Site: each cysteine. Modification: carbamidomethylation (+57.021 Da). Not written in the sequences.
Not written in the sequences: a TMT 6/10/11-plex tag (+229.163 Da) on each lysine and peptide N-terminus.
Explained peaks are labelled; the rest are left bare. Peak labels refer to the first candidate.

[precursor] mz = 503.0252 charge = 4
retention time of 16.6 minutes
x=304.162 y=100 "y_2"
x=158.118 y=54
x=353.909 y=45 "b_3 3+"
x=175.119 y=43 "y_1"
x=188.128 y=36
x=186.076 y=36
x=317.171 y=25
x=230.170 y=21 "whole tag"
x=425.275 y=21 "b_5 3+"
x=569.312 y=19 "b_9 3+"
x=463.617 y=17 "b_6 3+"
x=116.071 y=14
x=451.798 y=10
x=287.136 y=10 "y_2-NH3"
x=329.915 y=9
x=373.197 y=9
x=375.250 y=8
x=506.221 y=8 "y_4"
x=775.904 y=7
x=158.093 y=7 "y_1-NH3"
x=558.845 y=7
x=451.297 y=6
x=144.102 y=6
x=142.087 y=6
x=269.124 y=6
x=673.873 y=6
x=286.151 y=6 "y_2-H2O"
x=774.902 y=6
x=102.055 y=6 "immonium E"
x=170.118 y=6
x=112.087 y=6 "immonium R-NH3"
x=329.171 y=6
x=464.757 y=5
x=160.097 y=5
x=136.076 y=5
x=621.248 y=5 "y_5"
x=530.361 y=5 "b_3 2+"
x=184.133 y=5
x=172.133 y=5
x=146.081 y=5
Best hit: KKDVDDDSDER 99%
PTMs: only the fixed ones
Molecular formula: C75[13C]12H144N19[15N]3O31
Explained intensity: 52%
Bonds covered: 6 of 10
From protein: ATP-binding cassette sub-family F member 1 (Abcf1, Q6P542)
Neutral mass: 2008.072 Da
Order not fixed by the main ion series: K1-D3, V4-D5, S8-D9

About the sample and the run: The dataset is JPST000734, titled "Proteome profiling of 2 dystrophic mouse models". Sample organism: Mus musculus. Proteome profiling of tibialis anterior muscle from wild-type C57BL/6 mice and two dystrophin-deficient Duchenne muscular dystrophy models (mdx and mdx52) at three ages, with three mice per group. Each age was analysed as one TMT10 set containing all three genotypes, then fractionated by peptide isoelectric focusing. The proteins were cleaved with trypsin. Setup: Q Exactive, HCD.